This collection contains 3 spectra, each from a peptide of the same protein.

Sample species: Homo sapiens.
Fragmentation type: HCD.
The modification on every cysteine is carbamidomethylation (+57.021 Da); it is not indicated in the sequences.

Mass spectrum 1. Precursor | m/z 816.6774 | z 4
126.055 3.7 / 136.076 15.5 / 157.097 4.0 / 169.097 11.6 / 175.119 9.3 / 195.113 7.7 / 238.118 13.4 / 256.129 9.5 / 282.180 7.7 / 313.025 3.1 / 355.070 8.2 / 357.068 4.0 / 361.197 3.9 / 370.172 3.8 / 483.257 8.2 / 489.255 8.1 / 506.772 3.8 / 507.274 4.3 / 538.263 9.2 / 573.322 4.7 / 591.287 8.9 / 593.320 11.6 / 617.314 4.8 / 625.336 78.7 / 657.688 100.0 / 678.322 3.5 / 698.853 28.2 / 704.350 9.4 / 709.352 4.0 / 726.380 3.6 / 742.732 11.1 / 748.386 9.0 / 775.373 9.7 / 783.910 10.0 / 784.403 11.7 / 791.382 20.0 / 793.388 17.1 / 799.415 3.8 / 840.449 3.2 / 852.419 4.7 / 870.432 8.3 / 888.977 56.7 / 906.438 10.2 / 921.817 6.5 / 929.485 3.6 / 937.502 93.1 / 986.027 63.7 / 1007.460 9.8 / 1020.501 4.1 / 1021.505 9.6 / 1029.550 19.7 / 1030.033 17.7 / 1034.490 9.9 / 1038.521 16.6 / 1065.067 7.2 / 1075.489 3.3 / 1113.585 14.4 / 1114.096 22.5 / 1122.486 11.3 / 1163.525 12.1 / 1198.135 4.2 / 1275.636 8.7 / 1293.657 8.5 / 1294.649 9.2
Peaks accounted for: 175.12 [y1 +R], 573.32 [y5], 799.42 [y7 +PE], 506.77 [y9^2 +GR], 698.85 [y13^2], 748.39 [y14^2 +V], 783.91 [y15^2 +A], 840.45 [y16^2 +L], 888.98 [y17^2 +P], 937.50 [y18^2 +P], 625.34 [y18^3], 986.03 [y19^2 +P], 657.69 [y19^3], 1029.55 [y20^2 +S], 1065.07 [y21^2 +A], 1113.59 [y22^2 +P], 742.73 [y22^3], 921.82 [y29^3], 726.38 [b8], 870.43 [b10 +GS], 1038.52 [b12 +PA], 1293.66 [b15 +PAS], 282.18 [b3-H2O], 483.26 [b5-H2O], 709.35 [b8-NH3], 852.42 [b10-H2O], 1020.50 [b12-H2O], 1021.51 [b12-NH3], 1275.64 [b15-H2O], 169.10 [internal PA], 195.11 [internal PP], 238.12 [internal SPA-H2O], 256.13 [internal SPA], 370.17 [internal PGAGS], 507.27 [y9^2 isotope], 1114.10 [y22^2 isotope]
ID: ISVSNPGAGSPAPASPPPLAVPGTEGRPEPVAMR
Confidence: 0.99

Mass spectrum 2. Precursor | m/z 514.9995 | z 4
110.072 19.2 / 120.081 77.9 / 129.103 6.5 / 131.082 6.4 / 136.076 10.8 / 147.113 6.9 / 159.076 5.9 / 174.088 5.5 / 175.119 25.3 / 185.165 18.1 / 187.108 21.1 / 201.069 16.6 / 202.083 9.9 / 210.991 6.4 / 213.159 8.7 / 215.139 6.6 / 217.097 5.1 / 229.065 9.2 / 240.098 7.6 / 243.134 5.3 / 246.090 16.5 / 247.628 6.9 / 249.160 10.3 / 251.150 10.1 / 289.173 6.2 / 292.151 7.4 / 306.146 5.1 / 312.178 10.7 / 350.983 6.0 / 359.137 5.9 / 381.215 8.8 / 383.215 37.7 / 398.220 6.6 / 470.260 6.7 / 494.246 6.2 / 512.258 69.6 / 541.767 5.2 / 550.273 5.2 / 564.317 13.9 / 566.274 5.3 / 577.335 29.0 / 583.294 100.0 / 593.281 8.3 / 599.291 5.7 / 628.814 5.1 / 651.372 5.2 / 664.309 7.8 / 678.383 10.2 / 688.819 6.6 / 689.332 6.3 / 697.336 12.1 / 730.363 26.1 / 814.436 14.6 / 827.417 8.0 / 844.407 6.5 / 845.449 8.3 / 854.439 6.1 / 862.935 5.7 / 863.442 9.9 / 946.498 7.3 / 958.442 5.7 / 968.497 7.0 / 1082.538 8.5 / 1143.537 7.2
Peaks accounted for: 175.12 [y1 +R], 312.18 [y2 +H], 383.22 [y3 +A], 512.26 [y4 +E], 583.29 [y5 +A], 292.15 [y5^2], 730.36 [y6 +F], 844.41 [y7 +N], 958.44 [y8 +N], 1143.54 [y10 +GQ], 628.81 [y11^2 +L], 697.34 [y12^2 +H], 827.42 [y14^2 +FL], 862.94 [y15^2 +A], 246.09 [b2 +MN], 664.31 [b6], 550.27 [b10^2], 494.25 [y4-H2O], 247.63 [y4-H2O^2], 566.27 [y5-NH3], 229.07 [b2-NH3], 131.08 [internal SA-CO], 159.08 [internal SA], 174.09 [internal NS-CO], 202.08 [internal NS], 251.15 [internal LH], 306.15 [internal SAF], 398.22 [internal FLH], 110.07 [H immonium], 120.08 [F immonium], 863.44 [y15^2 isotope]
ID: MNSAFLHLGQNNFAEAHR
Confidence: 0.99

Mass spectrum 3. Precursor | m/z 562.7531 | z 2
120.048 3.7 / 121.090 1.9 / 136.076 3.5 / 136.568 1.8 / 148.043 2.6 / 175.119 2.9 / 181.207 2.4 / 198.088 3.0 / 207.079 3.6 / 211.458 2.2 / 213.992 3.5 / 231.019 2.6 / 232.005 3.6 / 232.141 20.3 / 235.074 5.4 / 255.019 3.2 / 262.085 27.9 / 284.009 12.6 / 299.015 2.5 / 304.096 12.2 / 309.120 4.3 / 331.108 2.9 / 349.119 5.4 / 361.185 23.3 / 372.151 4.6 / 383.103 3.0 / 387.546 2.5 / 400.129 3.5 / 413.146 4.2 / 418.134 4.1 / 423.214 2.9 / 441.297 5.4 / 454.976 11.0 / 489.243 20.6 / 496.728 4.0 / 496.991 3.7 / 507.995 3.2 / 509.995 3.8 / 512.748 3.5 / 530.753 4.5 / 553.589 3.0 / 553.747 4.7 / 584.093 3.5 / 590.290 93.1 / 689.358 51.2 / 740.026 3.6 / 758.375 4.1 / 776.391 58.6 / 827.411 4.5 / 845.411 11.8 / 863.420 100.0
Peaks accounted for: 175.12 [y1 +R], 232.14 [y2 +G], 361.19 [y3 +E], 489.24 [y4 +Q], 590.29 [y5 +T], 689.36 [y6 +V], 776.39 [y7 +S], 863.42 [y8 +S], 262.09 [b3 +GGM(+15.99)], 349.12 [b4 +S], 758.38 [y7-H2O], 845.41 [y8-H2O], 423.21 [y8-H2O^2], 496.73 [y9-H2O^2], 198.09 [b3-CH4SO], 331.11 [b4-H2O], 372.15 [b5-CH4SO], 530.75 [parent-CH4SO^2], 553.75 [parent-H2O^2], 207.08 [internal M(+15.99)S-CO], 235.07 [internal M(+15.99)S]
ID: GGM(+15.99)SSVTQEGR
Confidence: 0.99

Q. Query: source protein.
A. Trafficking protein particle complex subunit 12 (TRAPPC12, Q8WVT3).

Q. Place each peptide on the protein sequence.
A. ISVSNPGAGSPAPASPPPLAVPGTEGRPEPVAMR (233-266), GGMSSVTQEGR (523-533), MNSAFLHLGQNNFAEAHR (624-641).

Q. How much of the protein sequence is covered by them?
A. Covered: 63 of 735 residues = 9%.